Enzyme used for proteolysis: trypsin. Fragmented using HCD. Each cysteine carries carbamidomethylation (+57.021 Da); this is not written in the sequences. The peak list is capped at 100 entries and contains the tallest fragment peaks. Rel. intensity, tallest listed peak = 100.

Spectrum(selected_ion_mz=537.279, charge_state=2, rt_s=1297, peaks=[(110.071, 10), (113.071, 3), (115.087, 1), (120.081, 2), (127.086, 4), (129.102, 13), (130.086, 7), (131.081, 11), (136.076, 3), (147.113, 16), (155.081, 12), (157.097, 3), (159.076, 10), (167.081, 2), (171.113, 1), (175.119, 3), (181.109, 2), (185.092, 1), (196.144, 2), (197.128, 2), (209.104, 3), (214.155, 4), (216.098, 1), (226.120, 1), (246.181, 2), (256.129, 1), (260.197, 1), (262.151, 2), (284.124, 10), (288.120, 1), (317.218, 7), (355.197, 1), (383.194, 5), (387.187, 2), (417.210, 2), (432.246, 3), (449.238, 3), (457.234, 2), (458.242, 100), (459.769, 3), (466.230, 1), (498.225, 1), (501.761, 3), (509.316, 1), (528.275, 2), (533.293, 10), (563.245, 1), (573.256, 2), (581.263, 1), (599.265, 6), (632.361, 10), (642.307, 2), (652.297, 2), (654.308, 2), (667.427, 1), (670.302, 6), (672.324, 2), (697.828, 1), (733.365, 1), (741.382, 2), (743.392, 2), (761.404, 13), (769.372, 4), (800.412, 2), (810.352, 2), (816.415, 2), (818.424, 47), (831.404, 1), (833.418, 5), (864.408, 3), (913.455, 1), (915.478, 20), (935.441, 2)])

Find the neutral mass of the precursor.
1072.543 Da; that is (m/z − 1.00728) times 2.

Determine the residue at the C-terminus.
K, that is, lysine.

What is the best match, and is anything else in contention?
ASPGEVTDAVK
Chance of being right: 99%

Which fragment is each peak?
  147.11 y1
  246.18 y2
  317.22 y3
  432.25 y4
  533.29 y5
  632.36 y6
  761.40 y7
  818.42 y8
  915.48 y9
  458.24 y9²⁺
  501.76 y10²⁺
  159.08 b2
  256.13 b3
  642.31 b7
  129.10 y1-H2O
  130.09 y1-NH3
  743.39 y7-H2O
  800.41 y8-H2O
  449.24 y9-H2O²⁺
  131.08 a2
  528.28 precursor-H2O²⁺
  127.09 int PG-CO
  155.08 int PG
  157.10 int SP-CO
  167.08 int SP-H2O
  171.11 int AV
  185.09 int SP
  284.12 int PGE
  288.12 int TDA
  383.19 int PGEV
  387.19 int GEVT
  599.27 int PGEVTD

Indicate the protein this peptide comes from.
1,5-anhydro-D-fructose reductase (Akr1e2, Q9DCT1, Mus musculus), residues 14 to 24.